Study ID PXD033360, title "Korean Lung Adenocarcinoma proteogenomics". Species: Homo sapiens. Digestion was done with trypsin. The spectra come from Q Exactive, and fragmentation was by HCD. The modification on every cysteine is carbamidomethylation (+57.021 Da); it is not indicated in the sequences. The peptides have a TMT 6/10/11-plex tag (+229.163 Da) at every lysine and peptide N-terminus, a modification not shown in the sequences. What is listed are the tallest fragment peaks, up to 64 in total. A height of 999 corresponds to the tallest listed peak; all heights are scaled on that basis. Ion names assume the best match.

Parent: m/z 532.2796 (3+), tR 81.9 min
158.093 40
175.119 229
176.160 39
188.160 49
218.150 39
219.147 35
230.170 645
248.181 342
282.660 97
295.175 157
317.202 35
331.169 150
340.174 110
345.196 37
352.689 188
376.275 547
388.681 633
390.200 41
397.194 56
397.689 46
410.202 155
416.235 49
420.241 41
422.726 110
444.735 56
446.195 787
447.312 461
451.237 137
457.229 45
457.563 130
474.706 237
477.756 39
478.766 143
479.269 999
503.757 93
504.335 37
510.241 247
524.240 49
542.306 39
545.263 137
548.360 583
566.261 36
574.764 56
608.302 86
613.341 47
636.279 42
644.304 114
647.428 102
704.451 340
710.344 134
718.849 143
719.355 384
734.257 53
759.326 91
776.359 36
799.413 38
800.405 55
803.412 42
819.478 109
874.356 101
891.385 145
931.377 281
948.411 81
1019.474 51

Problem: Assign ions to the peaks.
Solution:
  230.170 tag ion
  331.169 b3^2
  376.275 y1
  388.681 b4^2
  390.200 b1
  446.195 b5^2
  447.312 y2
  474.706 b6^2
  524.240 b7^2
  548.360 y3
  574.764 b8^2
  644.304 b3-17
  647.428 y4
  704.451 y5
  759.326 b4-17
  776.359 b4
  819.478 y6
  874.356 b5-17
  891.385 b5
  931.377 b6-17
  948.411 b6

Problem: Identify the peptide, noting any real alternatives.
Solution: {"CRDDDGVTAK": "99%"}

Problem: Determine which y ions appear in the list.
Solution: y1, y2, y3, y4, y5 and y6.

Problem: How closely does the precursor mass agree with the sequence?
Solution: Calculated m/z: 532.2802; error: -1.1 ppm.

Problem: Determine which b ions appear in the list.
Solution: b1, b3, b4, b5, b6, b7 and b8.